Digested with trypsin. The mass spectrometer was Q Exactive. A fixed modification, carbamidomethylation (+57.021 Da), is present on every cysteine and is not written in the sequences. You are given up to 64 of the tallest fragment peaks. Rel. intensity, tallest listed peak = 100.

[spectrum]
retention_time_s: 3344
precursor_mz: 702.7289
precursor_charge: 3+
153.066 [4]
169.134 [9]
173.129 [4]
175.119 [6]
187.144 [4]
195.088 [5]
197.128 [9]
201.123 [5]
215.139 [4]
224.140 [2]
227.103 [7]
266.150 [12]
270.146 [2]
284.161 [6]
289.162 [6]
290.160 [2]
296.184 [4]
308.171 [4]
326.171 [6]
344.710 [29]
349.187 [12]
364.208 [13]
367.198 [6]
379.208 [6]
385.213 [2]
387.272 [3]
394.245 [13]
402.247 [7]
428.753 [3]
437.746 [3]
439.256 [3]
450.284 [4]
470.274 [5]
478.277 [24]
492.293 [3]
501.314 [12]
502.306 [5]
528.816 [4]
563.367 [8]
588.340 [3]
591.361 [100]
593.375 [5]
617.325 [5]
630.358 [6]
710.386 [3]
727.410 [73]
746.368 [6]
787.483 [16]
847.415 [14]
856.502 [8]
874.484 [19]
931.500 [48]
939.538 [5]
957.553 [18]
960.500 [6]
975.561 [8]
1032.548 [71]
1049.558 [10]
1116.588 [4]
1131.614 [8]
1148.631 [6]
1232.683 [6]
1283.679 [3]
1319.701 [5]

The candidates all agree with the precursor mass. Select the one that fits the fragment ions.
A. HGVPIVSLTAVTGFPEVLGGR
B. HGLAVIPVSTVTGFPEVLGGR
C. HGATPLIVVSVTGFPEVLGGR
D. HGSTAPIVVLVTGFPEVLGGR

Choice B (HGLAVIPVSTVTGFPEVLGGR). The number of matched b and y ions is 16 for A, 24 for B, 16 for C and 16 for D.

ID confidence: 0.99
Fragment annotation:
169.134: internal PV-CO
173.129: internal TV-CO
175.119: y1+
195.088: b2+
197.128: internal PV
201.123: internal TV
227.103: internal PE
266.150: internal PVS-H2O
284.161: internal PVS
289.162: y3+
290.160: b3-H2O+
296.184: b6++
308.171: b3+
326.171: internal PEV
344.710: b7++
364.208: y7++
379.208: b4+
394.245: b8++
402.247: y4+
428.753: b9-H2O++
437.746: y8++
439.256: internal PEVL
450.284: a5+
478.277: b5+
501.314: y5+
528.816: b11-H2O++
563.367: a6+
588.340: b12++
591.361: b6+
630.358: y6+
710.386: y7-NH3+
727.410: y7+
787.483: b8+
856.502: b9-H2O+
874.484: y8+
931.500: y9+
957.553: b10-H2O+
975.561: b10+
1032.548: y10+
1131.614: y11+
1319.701: y13+
Likely co-fragmented peptide: LTLEIAHDVGVLTEDDIVR [z=3] - b2+ 215.139, y3+ 387.272, y5+ 617.325, y6+ 746.368, y7+ 847.415, y8+ 960.500, b10+ 1049.558, y10+ 1116.588, b11+ 1148.631